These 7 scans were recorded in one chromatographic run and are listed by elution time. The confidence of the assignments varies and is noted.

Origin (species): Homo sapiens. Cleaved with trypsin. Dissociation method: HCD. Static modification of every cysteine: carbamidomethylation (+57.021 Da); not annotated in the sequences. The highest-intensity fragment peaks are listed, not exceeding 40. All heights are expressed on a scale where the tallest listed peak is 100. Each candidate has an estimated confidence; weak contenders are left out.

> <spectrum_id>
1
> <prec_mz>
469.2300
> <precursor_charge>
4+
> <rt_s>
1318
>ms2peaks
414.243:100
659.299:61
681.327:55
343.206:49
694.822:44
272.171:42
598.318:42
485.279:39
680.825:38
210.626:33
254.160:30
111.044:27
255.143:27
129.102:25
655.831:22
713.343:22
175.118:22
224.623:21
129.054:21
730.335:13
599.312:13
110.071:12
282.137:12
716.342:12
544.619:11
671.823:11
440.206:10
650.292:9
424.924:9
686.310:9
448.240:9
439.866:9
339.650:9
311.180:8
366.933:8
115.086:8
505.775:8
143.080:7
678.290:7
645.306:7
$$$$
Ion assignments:
175.118 → y1
272.171 → y2
343.206 → y3
414.243 → y4
485.279 → y5
505.775 → y11^2+
598.318 → y13^2+
655.831 → y14^2+
713.343 → y15^2+
254.160 → b2
311.180 → b3
448.240 → b4
224.623 → b4^2+
282.137 → b5^2+
678.290 → b6
339.650 → b6^2+
659.299 → b13^2+
439.866 → b13^3+
694.822 → b14^2+
730.335 → b15^2+
255.143 → y2-NH3
650.292 → b13-H2O^2+
686.310 → b14-NH3^2+
115.086 → internal AA-CO
143.080 → internal AA
110.071 → immonium H
Possible peptides:
  RPGHDDGQRPSGGAAAAPR picked at isotope +1 | probable
Calculated monoisotopic mass: 1871.9099 Da
Protein's organism: Homo sapiens
Precursor neutral mass: 1872.891 Da (M+1 peak)
Order not fixed by the main ion series: R1-P2, G7-Q8, R9-G13

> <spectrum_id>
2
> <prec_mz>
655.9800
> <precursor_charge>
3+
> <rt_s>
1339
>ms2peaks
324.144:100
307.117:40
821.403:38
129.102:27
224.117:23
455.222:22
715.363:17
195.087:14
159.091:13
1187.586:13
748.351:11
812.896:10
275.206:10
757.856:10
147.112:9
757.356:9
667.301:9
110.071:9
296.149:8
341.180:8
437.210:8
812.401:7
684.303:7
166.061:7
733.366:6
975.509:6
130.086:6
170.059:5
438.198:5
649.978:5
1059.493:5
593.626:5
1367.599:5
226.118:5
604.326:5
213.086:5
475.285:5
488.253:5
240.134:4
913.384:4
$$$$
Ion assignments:
147.112 → y1
275.206 → y2
475.285 → y4
604.326 → y5
733.366 → y6
975.509 → y8
488.253 → y8^2+
1187.586 → y10
715.363 → y12^2+
821.403 → y14^2+
593.626 → y15^3+
324.144 → b2
129.102 → y1-H2O
130.086 → y1-NH3
812.401 → y14-H2O^2+
812.896 → y14-NH3^2+
296.149 → a2
649.978 → parent-NH3^3+
213.086 → internal PD
341.180 → internal PDK
455.222 → internal PDKN
667.301 → internal PDKNPD
110.071 → immonium H
159.091 → immonium W
Possible peptides:
  WHPDKNPDNKEEAEKK picked at isotope +1 | probable
Calculated monoisotopic mass: 1963.9388 Da
Protein's organism: Homo sapiens
Precursor neutral mass: 1964.918 Da (M+1 peak)
Order not fixed by the main ion series: P3-D4, K5-N6, P7-D8, N9-K10, A13-E14

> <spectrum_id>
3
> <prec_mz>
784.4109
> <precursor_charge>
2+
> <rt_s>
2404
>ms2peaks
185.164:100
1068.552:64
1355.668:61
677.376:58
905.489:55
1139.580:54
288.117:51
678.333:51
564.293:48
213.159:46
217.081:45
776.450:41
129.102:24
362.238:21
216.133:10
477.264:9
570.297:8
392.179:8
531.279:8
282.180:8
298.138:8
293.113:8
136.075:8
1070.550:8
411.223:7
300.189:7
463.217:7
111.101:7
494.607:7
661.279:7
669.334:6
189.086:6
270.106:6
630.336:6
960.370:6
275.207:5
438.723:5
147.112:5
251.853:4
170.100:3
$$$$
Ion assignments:
147.112 → y1
275.207 → y2
362.238 → y3
477.264 → y4
564.293 → y5
677.376 → y6
776.450 → y7
905.489 → y8
1068.552 → y9
1139.580 → y10
570.297 → y10^2+
1355.668 → y12
678.333 → y12^2+
213.159 → b2
300.189 → b3
129.102 → y1-H2O
669.334 → y12-H2O^2+
282.180 → b3-H2O
411.223 → b4-H2O
185.164 → a2
189.086 → internal SE-CO
216.133 → internal SK
217.081 → internal SE
270.106 → internal SEA-H2O
288.117 → internal SEA
293.113 → internal YE
392.179 → internal YEV
463.217 → internal AYEV
136.075 → immonium Y
Possible peptides:
  LVSEAYEVLSDSKK | secure
Calculated monoisotopic mass: 1566.8141 Da
Precursor error: -4.4 ppm
Protein's organism: Homo sapiens
Precursor neutral mass: 1566.807 Da
Order not fixed by the main ion series: L1-V2

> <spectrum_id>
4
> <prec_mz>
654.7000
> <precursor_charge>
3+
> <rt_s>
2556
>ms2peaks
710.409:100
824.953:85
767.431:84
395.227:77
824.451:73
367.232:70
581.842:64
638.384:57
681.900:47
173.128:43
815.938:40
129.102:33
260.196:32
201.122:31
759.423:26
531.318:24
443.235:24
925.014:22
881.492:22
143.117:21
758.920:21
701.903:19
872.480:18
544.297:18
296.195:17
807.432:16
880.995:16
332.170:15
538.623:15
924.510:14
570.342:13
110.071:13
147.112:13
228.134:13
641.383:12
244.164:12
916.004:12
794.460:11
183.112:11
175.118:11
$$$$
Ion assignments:
175.118 → y1
443.235 → y4
531.318 → y9^2+
581.842 → y10^2+
638.384 → y11^2+
710.409 → y13^2+
767.431 → y14^2+
824.451 → y15^2+
880.995 → y16^2+
924.510 → y17^2+
201.122 → b2
794.460 → y7-NH3
701.903 → y13-NH3^2+
758.920 → y14-NH3^2+
815.938 → y15-NH3^2+
872.480 → y16-NH3^2+
916.004 → y17-NH3^2+
183.112 → b2-H2O
296.195 → b3-H2O
173.128 → a2
228.134 → internal LN
110.071 → immonium H
759.423 → y14-NH3^2+ 13C
824.953 → y15^2+ 13C
881.492 → y16^2+ 13C
925.014 → y17^2+ 13C
Possible peptides:
  LSLNNGSITHLVIRPNGR picked at isotope +1 | favoured
  LSLN(deam)NGSITHLVIRPNGR | outside chance
Protein's organism: Homo sapiens
Precursor neutral mass: 1961.078 Da (M+1 peak)

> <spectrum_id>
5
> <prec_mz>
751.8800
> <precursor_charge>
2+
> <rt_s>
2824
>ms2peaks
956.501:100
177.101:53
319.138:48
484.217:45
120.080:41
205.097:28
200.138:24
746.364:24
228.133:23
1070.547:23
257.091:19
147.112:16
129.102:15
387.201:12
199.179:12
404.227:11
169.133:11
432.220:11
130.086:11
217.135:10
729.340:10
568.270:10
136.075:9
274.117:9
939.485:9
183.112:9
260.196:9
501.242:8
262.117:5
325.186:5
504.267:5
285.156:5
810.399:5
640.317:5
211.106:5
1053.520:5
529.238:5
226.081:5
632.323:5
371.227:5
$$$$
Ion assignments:
147.112 → y1
260.196 → y2
504.267 → y4
632.323 → y5
746.364 → y6
956.501 → y8
1070.547 → y9
205.097 → b2
319.138 → b3
432.220 → b4
129.102 → y1-H2O
130.086 → y1-NH3
371.227 → y3-H2O
729.340 → y6-NH3
1053.520 → y9-NH3
529.238 → b5-NH3
177.101 → a2
404.227 → a4
200.138 → internal NL-CO
228.133 → internal NL
262.117 → internal FN
325.186 → internal LNP
568.270 → internal PLNQD
120.080 → immonium F
Possible peptides:
  GFNLNPLNQDELK picked at isotope +1 | probable
Calculated monoisotopic mass: 1500.7573 Da
Protein's organism: Homo sapiens
Precursor neutral mass: 1501.745 Da (M+1 peak)
Order not fixed by the main ion series: G1-F2, P6-L7, D10-E11

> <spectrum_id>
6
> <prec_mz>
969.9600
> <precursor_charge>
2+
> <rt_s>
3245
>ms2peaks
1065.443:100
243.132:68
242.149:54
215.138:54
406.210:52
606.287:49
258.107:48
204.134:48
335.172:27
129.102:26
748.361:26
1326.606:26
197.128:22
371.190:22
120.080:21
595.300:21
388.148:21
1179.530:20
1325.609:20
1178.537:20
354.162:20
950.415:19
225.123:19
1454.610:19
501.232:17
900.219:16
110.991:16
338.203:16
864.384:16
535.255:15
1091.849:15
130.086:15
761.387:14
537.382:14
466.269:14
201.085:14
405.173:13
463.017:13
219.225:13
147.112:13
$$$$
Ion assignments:
147.112 → y1
204.134 → y2
335.172 → y3
406.210 → y4
535.255 → y5
606.287 → y6
748.361 → y8
950.415 → y10
1065.443 → y11
1178.537 → y12
1325.609 → y13
243.132 → b2
129.102 → y1-H2O
130.086 → y1-NH3
225.123 → b2-H2O
338.203 → b3-H2O
466.269 → b4-H2O
595.300 → b5-H2O
215.138 → a2
201.085 → internal AE
242.149 → internal LQ
258.107 → internal QE
371.190 → internal LQE
405.173 → internal QEF
120.080 → immonium F
1179.530 → y12 13C
1326.606 → y13 13C
Possible peptides:
  ELLQEFIDSDAAAEAMGK picked at isotope +1 | probable
Calculated monoisotopic mass: 1936.9088 Da
Protein's organism: Homo sapiens
Precursor neutral mass: 1937.905 Da (M+1 peak)
Order not fixed by the main ion series: E1-L2, L3-E5, S9-D10

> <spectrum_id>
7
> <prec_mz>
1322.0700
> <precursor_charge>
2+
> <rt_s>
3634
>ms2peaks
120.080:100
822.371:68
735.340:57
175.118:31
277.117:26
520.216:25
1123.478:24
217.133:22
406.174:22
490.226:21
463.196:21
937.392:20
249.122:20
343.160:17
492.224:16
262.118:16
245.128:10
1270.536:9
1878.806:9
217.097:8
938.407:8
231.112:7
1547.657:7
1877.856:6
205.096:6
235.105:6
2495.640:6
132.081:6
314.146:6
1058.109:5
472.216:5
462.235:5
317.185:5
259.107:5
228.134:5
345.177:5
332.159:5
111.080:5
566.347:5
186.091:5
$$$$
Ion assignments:
175.118 → y1
735.340 → y6
822.371 → y7
937.392 → y8
1123.478 → y9
1270.536 → y10
277.117 → b2
259.107 → b2-H2O
406.174 → b3-H2O
463.196 → b4-H2O
520.216 → b5-H2O
249.122 → a2
205.096 → internal FG
217.097 → internal FS-H2O
217.133 → internal PF-CO
228.134 → internal GGL
235.105 → internal FS
245.128 → internal PF
262.118 → internal FN
332.159 → internal PFS
343.160 → internal GGLD
120.080 → immonium F
Possible peptides:
  EFFGGLDPFSFEFWDSPFNSDR | probable
Calculated monoisotopic mass: 2642.1390 Da
Precursor error: -5.1 ppm
Protein's organism: Homo sapiens
Precursor neutral mass: 2642.125 Da
Order not fixed by the main ion series: E1-F2, F3-E12, P17-D21